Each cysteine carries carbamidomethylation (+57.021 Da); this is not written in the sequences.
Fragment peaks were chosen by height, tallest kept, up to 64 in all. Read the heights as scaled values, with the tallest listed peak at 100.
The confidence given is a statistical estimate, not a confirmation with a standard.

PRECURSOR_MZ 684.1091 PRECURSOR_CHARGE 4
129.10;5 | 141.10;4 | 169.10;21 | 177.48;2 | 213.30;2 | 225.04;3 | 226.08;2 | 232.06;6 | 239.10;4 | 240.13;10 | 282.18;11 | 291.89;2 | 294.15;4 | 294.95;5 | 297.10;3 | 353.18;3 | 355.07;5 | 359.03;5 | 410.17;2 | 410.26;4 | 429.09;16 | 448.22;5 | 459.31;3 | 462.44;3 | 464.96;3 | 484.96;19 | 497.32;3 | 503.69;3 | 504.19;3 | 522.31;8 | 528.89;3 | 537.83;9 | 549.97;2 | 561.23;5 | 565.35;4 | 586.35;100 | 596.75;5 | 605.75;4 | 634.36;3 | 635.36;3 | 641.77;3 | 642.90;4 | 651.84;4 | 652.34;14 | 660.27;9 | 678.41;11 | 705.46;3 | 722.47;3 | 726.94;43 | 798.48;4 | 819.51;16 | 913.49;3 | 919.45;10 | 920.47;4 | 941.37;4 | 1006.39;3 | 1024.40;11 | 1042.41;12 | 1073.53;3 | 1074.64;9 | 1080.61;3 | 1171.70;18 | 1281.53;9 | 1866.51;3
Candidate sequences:
1. ENTENHSETPAAPALPPSAPPKPRPK | 90%
PTMs: none; Precursor error: +7.0 ppm; Backbone bonds with an ion: 11 of 25; From protein: Phosphatase and actin regulator 2 (PHACTR2, O75167); Protein positions: 141-166; Species: Homo sapiens; Observed mass: 2732.407 Da; Order not fixed by the main ion series: E1-E8, P10-A11, P17-A19, P21-K22, P23-K26
Marked peaks: 497.32 [y4]; 722.47 [y6 +PK]; 819.51 [y7 +P]; 410.26 [y7^2+]; 1074.64 [y10 +PSA]; 537.83 [y10^2+]; 1171.70 [y11 +P]; 586.35 [y11^2+]; 642.90 [y12^2+ +L]; 678.41 [y13^2+ +A]; 726.94 [y14^2+ +P]; 484.96 [y14^3+]; 941.37 [b8]; 1042.41 [b9 +T]; 605.75 [b11^2+ +PA]; 1281.53 [b12 +A]; 129.10 [y1-18]; 226.08 [b2-18]; 1024.40 [b9-18]; 561.23 [b10-18^2+]; 596.75 [b11-18^2+]; 141.10 [int PA-28]; 169.10 [int PA]; 240.13 [int PAA]; 282.18 [int PAL]; 353.18 [int PPSA]

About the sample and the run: Species of origin: Homo sapiens. The digesting enzyme was trypsin. Ion dissociation was performed by HCD.